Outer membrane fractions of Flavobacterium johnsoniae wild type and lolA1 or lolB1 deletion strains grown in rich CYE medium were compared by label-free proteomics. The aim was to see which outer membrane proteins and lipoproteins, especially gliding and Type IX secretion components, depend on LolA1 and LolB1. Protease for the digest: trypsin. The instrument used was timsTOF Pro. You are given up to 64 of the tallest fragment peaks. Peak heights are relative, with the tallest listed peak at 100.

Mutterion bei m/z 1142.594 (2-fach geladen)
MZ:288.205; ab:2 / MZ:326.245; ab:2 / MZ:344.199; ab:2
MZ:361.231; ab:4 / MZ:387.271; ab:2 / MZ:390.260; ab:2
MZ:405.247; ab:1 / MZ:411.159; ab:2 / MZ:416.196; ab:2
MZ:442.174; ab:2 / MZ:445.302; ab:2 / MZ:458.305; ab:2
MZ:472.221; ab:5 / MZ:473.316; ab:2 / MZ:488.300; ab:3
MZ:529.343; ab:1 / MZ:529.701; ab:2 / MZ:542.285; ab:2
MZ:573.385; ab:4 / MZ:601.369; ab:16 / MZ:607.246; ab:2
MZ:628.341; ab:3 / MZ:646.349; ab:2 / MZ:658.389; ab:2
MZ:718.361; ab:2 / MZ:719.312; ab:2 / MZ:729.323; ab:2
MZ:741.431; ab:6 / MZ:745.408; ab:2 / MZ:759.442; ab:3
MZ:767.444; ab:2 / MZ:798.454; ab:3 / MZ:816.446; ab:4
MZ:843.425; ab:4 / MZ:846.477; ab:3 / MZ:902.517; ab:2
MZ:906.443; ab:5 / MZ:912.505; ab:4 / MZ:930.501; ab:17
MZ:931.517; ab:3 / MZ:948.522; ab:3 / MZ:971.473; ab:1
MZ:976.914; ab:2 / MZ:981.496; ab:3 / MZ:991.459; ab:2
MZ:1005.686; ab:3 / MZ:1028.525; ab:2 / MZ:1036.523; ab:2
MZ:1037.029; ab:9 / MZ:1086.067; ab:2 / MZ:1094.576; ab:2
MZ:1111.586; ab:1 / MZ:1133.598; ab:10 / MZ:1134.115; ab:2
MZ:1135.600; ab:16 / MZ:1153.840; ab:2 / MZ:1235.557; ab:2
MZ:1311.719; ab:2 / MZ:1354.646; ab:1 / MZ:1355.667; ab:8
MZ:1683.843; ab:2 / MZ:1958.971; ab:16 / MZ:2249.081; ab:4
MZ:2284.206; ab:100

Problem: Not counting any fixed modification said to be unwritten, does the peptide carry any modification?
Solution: None to report.

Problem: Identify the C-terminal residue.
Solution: Arginine, R.

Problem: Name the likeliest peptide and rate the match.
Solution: IVIFGAGTGNPYFTTDTAAVLR [99%]

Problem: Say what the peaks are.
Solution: y2 = 288.21, b3 = 326.25, y3 = 387.27, y4 = 458.31, b4 = 473.32, y5 = 529.34, b6 = 601.37, b7 = 658.39, b8-18 = 741.43, y7 = 745.41, b8 = 759.44, b9-18 = 798.45, b9 = 816.45, y8 = 846.48, y18^2 = 906.44, b10-18 = 912.51, b10 = 930.50, y19-17^2 = 971.47, y20^2 = 1036.52, y21^2 = 1086.07, y10 = 1094.58, precursor-18^2 = 1133.60, y16 = 1683.84, y19 = 1958.97

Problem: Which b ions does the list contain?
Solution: b3, b4, b6, b7, b8, b9 and b10.

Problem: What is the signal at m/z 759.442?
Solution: Ion b8 is the peak at m/z 759.442: the first 8 residues (IVIFGAGT), charge 1+.

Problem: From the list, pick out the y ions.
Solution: y2, y3, y4, y5, y7, y8, y10, y16, y18, y19, y20 and y21.